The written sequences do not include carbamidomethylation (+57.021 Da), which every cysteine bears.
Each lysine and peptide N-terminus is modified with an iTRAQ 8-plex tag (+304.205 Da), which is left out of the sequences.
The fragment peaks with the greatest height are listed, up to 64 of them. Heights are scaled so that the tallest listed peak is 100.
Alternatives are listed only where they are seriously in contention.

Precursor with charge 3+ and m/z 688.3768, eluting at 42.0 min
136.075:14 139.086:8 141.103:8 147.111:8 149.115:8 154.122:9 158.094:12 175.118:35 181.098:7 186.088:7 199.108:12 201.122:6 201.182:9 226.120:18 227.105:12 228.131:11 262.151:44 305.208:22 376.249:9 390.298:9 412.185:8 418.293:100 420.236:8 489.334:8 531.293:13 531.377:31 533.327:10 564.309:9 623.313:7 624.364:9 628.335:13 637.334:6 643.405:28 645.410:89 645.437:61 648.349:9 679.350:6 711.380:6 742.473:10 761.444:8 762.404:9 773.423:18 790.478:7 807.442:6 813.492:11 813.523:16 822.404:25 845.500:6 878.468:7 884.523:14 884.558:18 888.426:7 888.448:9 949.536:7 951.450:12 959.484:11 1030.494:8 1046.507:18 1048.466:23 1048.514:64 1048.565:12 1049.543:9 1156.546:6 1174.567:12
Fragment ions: 175.118 (y1 +R), 531.293 (y4 +VQE), 773.423 (y6 +LE), 888.448 (y7 +D), 959.484 (y8 +A), 1046.507 (y9 +S), 1174.567 (y10 +Q), 637.334 (y11++ +V), 418.293 (b1 +L), 643.405 (b3 +PQ), 790.478 (b4 +F), 158.094 (y1-NH3), 1156.546 (y10-H2O), 390.298 (a1)
Possible sequences:
- LPQFVQSADLEVQER: very strong
PTMs: only the fixed ones
Calculated mass: 2062.1002 Da
Error: +4.1 ppm
Bond coverage: 10 of 14
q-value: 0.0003
Protein match: AP-3 complex subunit delta domain-containing protein (AP3D1, A0ABI8AS10)
Position in protein: 557-571
Organism: Felis catus
Neutral mass: 2062.109 Da

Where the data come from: Sample source (organism): Felis catus. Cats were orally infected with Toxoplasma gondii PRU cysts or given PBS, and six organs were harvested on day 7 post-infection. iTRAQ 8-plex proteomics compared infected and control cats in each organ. The protease here was trypsin. Data were collected on TripleTOF 5600.